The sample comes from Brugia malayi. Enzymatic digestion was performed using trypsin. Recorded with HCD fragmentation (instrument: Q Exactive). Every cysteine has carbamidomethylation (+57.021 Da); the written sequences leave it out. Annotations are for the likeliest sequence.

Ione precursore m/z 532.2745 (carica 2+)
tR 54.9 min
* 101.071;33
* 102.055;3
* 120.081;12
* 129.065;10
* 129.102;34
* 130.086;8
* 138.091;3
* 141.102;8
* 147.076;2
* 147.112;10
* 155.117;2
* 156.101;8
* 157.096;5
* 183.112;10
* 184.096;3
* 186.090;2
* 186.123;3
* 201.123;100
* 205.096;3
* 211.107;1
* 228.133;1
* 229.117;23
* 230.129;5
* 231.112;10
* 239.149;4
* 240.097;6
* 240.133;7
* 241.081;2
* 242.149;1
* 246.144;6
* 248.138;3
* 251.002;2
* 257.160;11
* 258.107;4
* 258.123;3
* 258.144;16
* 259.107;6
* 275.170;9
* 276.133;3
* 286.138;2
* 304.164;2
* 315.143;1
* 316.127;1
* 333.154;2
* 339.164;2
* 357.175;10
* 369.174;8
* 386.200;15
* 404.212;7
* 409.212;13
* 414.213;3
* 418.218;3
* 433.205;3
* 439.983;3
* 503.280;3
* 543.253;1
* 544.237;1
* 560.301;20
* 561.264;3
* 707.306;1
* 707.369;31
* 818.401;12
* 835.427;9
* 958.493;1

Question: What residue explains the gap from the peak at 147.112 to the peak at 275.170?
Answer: Taking the difference yields 128.058, in agreement with glutamine (Q), residue mass 128.059.

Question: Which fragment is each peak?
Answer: 147.112: y1 +K; 275.170: y2 +Q; 404.212: y3 +E; 503.280: y4 +V; 560.301: y5 +G; 707.369: y6 +F; 835.427: y7 +Q; 418.218: y7++; 229.117: b2 +DL; 357.175: b3 +Q; 561.264: b5 +FG; 129.102: y1-H2O; 130.086: y1-NH3; 257.160: y2-H2O; 258.144: y2-NH3; 386.200: y3-H2O; 818.401: y7-NH3; 409.212: y7-H2O++; 211.107: b2-H2O; 339.164: b3-H2O; 543.253: b5-H2O; 544.237: b5-NH3; 201.123: a2; 157.096: int. GV; 205.096: int. FG; 240.097: int. EQ-H2O; 242.149: int. LQ; 248.138: int. QF-CO; 258.107: int. EQ; 276.133: int. QF; 286.138: int. GVE; 304.164: int. FGV; 333.154: int. QFG; 433.205: int. FGVE; 101.071: imm(Q); 102.055: imm(E); 120.081: imm(F)

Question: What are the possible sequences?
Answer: DLQFGVEQK (secure)

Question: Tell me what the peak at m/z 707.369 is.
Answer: The peak at m/z 707.369 is y6: the last 6 residues (FGVEQK), charge 1+.

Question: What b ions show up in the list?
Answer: b2, b3 and b5.

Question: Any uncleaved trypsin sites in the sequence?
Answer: No missed sites.